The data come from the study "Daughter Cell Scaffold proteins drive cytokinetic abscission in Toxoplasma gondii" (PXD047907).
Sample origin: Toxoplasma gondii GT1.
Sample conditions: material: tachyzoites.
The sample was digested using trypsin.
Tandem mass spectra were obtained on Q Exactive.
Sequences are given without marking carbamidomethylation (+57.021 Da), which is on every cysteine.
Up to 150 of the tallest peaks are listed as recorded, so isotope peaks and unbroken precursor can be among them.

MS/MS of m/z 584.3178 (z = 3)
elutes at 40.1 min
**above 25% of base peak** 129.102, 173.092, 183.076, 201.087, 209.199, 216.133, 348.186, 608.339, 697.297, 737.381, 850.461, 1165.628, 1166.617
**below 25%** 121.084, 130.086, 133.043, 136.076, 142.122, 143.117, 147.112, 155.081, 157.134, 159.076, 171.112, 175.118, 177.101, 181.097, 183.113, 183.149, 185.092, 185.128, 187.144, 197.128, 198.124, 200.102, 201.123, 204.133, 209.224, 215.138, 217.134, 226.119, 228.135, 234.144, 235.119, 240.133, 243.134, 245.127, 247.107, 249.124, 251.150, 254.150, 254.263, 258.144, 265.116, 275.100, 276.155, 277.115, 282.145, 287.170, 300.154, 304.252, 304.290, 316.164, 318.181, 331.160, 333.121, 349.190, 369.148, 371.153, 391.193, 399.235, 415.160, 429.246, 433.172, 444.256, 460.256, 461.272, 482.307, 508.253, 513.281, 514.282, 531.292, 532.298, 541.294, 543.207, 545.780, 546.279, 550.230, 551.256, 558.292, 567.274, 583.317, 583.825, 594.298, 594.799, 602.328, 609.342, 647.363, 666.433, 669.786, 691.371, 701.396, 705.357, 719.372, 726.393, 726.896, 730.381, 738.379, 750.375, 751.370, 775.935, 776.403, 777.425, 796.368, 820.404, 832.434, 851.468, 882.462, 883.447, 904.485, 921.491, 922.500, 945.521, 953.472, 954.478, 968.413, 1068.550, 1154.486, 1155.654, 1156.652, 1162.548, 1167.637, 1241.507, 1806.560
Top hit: EAVASKPFALEFINSK
Assignment confidence: 99%
Next best: n/a
Elemental formula: C81H127N19O24
Theoretical neutral mass: 1749.9301 Da
Explained intensity: 43%
Cleavages seen: 12 of 15
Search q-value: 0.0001
Protein's organism: Toxoplasma gondii
Neutral mass: 1749.932 Da
Interpreted peaks: y1-H2O+ at 129.102; y1-NH3+ at 130.086; y1+ at 147.112; a2+ at 173.092; b2-H2O+ at 183.076; b2+ at 201.087; y2-H2O+ at 216.133; y2+ at 234.144; internal VAS-H2O at 240.133; internal VAS at 258.144; b3-H2O+ at 282.145; internal ASK at 287.170; b3+ at 300.154; internal PFA at 316.164; y3-NH3+ at 331.160; y3+ at 348.186; y3+ isotope at 349.190; internal PFAL at 429.246; internal KPFA at 444.256; internal SKPF at 460.256; y4+ at 461.272; internal PFALE at 558.292; y5+ at 608.339; y5+ isotope at 609.342; y11++ at 647.363; internal PFALEF at 705.357; y6-H2O+ at 719.372; y13++ at 726.393; y13++ isotope at 726.896; y6+ at 737.381; y6+ isotope at 738.379; y14++ at 775.935; y7+ at 850.461; y7+ isotope at 851.468; y8-NH3+ at 904.485; y8+ at 921.491; y8+ isotope at 922.500; y10+ at 1165.628